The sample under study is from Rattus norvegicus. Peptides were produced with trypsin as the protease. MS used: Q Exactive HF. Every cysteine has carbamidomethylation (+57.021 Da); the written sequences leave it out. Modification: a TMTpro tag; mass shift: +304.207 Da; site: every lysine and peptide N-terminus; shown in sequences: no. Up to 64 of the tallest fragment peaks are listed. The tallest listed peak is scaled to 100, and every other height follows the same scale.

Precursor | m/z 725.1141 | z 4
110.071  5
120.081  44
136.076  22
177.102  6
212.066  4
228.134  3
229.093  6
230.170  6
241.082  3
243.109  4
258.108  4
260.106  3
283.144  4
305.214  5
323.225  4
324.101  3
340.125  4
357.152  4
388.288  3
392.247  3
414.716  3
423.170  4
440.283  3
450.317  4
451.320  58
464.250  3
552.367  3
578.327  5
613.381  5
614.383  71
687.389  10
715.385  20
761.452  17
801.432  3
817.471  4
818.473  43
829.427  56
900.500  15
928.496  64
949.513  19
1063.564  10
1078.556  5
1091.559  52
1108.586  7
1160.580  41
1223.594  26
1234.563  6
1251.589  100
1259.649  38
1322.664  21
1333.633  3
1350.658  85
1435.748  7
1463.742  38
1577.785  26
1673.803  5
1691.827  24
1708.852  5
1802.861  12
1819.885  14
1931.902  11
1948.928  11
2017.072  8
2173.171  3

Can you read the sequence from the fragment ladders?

Neutral precursor mass: 2896.427 Da, from m/z 725.1141 at charge 4+.

y fragments, read from the C-terminus, starting with one water and one proton (19.018):
y1 451.320: +432.302 = K(+304.21)
y2 614.383: +163.063 = Y
y3 761.452: +147.069 = F
y4 818.473: +57.021 = G
y5 949.513: +131.040 = M
y6 1078.556: +129.043 = E
MH+ minus the last y ion: 1818.88 = a gap, left open

b ions: N-terminus first, starting mass one proton (1.007):
b1 392.247: +391.240 = S with the terminal +304.21
b2 578.327: +186.080 = W
b3 715.385: +137.058 = H
b4 829.427: +114.042 = N
b5 928.496: +99.069 = V
b6 1091.559: +163.063 = Y
b7 1251.589: +160.030 = C(+57.02)
b8 1350.658: +99.069 = V
b9 1463.742: +113.084 = L/I
b10 1577.785: +114.043 = N
b11 1691.827: +114.042 = N
b12 1819.885: +128.058 = Q
b13 1948.928: +129.043 = E

Peptide: SWHNVYCVINNQEMGFYK | calculated mass: 2896.429 Da. The masses do not tell L from I, so that choice is not read from the ladders.

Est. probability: 99%
Explained peaks: 451.320 [y1], 614.383 [y2], 761.452 [y3], 818.473 [y4], 949.513 [y5], 1078.556 [y6], 392.247 [b1], 578.327 [b2], 715.385 [b3], 829.427 [b4], 928.496 [b5], 1091.559 [b6], 1251.589 [b7], 1350.658 [b8], 1463.742 [b9], 1577.785 [b10], 1691.827 [b11], 1819.885 [b12], 1948.928 [b13], 1234.563 [b7-NH3], 1333.633 [b8-NH3], 1673.803 [b11-H2O], 1802.861 [b12-NH3], 1931.902 [b13-NH3], 687.389 [a3], 801.432 [a4], 900.500 [a5], 1063.564 [a6], 1223.594 [a7], 1322.664 [a8], 1435.748 [a9], 228.134 [int(IN)], 229.093 [int(NN)], 243.109 [int(NQ)], 258.108 [int(QE)], 260.106 [int(CV)], 324.101 [int(YC)], 357.152 [int(NNQ)], 423.170 [int(VYC)], 110.071 [Imm-H], 120.081 [Imm-F], 136.076 [Imm-Y], 305.214 [cleaved tag]